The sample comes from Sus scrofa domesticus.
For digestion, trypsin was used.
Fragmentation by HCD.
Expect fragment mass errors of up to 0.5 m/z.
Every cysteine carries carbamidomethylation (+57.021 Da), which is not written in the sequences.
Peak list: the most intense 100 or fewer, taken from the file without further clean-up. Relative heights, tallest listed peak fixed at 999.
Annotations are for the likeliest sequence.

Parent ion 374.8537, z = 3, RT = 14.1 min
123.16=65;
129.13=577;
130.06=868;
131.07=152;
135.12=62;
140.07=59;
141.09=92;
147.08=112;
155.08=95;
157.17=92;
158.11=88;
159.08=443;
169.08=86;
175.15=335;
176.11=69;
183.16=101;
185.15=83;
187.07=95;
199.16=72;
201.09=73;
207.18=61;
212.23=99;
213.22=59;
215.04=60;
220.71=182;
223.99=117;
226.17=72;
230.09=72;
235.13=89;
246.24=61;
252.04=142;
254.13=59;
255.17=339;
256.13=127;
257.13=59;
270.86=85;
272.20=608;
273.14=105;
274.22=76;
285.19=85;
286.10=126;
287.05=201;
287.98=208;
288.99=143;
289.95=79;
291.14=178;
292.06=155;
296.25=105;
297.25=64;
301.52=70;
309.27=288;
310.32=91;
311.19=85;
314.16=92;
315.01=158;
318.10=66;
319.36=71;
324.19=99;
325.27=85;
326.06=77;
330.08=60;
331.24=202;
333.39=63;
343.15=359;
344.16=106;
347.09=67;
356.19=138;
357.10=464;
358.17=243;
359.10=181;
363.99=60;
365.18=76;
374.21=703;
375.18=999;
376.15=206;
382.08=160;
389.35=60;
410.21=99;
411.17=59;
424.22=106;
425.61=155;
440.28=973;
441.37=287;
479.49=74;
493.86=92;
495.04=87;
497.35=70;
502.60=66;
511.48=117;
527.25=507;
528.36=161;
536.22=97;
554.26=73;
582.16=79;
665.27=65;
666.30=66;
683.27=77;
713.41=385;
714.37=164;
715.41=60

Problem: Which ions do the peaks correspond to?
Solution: 175.15 y1, 272.20 y2, 343.15 y3, 440.28 y4, 527.25 y5, 713.41 y6, 357.10 y6^2, 511.48 y9^2, 410.21 b4, 683.27 b6, 157.17 y1-H2O, 141.09 b2-H2O, 665.27 b6-H2O, 666.30 b6-NH3, 441.37 y4+i, 528.36 y5+i, 714.37 y6+i

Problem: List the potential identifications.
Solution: {"TGNHWSPAPR": 0.99}

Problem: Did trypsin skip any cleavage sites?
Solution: There are none.